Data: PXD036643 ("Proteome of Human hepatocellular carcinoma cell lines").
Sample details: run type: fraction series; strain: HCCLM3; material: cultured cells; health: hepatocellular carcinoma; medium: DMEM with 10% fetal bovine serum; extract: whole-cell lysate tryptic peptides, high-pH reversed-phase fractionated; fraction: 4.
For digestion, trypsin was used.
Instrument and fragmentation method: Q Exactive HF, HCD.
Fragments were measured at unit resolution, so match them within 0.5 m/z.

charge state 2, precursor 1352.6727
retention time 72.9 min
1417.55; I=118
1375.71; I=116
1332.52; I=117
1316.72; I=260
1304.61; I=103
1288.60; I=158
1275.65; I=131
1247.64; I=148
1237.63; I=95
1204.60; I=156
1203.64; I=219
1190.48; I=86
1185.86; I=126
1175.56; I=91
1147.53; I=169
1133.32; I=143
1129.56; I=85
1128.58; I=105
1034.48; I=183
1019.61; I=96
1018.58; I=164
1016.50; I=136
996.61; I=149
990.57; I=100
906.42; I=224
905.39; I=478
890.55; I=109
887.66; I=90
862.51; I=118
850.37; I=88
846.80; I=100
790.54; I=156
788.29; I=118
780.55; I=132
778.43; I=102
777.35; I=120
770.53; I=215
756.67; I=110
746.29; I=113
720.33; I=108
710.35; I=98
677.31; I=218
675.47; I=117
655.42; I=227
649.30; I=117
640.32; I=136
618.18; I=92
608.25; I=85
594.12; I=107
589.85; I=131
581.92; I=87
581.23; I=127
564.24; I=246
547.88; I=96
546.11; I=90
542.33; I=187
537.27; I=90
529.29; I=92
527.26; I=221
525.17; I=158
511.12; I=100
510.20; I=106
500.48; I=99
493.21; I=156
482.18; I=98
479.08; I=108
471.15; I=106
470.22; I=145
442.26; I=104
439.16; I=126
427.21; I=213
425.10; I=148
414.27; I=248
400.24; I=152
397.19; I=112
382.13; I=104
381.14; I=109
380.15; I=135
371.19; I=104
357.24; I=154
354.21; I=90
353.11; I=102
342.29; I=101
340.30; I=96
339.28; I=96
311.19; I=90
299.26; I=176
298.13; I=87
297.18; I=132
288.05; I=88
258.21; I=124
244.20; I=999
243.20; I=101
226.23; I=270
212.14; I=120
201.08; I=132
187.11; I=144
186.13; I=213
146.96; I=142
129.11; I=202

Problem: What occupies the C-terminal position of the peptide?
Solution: That is lysine (K).

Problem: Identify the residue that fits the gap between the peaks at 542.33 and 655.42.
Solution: The interval measures 113.09 and matches leucine or isoleucine (L/I), residue mass 113.08.

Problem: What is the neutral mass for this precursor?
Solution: Using (m/z − 1.00728) × 2, the mass is 2703.331 Da.

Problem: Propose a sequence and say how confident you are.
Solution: GDSTGEAGAGGGVEPSLEHLLDIQGLPK
How sure: 0.99

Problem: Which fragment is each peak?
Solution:
ion	m/z
y1-H2O	129.11
y2	244.20
y3-H2O	339.28
y3	357.24
b5-H2O	400.24
y4	414.27
b6-H2O	529.29
y5	542.33
b7	618.18
y6	655.42
b9	746.29
y7	770.53
y14 2+	780.55
y9	996.61
b13	1016.50
y12	1375.71

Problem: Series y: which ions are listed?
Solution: y2, y3, y4, y5, y6, y7, y9, y12 and y14.

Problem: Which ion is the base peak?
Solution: The annotation at m/z 244.20 is y2, which stands for the last 2 residues (PK), charge 1+.